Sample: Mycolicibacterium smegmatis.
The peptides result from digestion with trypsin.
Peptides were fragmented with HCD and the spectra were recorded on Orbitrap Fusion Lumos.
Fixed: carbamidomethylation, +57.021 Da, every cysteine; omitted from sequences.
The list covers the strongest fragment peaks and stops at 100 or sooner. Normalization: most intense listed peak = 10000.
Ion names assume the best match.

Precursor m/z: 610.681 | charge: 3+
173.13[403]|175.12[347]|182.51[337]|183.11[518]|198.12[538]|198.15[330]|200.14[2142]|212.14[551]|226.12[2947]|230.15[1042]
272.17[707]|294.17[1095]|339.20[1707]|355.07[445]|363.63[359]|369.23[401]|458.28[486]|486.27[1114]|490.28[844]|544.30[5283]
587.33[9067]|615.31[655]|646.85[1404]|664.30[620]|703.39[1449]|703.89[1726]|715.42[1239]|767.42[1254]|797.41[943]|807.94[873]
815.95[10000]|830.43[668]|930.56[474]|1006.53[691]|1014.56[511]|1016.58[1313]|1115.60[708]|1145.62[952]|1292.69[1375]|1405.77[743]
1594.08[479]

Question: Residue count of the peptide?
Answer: Length: 16 residues.

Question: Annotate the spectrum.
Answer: y14 2+ = 815.95; y5 = 587.33; y14 3+ = 544.30; internal PQ = 226.12; b2 = 200.14; y12 2+ isotope = 703.89; internal PQL = 339.20; y12 2+ = 703.39; y11 2+ = 646.85; y11 = 1292.69; y9 = 1016.58; y13 2+ = 767.42; y6 = 715.42; internal PQLF = 486.27; y5 2+ = 294.17; internal TK = 230.15; y10 = 1145.62; b7-NH3 = 797.41; y4 = 490.28; y12 = 1405.77; b10 = 1115.60; y2 = 272.17; internal PQLFE = 615.31; internal TK-H2O = 212.14; internal PQ-CO = 198.12; b2-NH3 = 183.11; b9 = 1014.56; y1 = 175.12

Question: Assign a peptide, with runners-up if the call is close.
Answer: AKPQLFESITKPAFPR
Confidence: firm, 99%
Alternative assignments: none found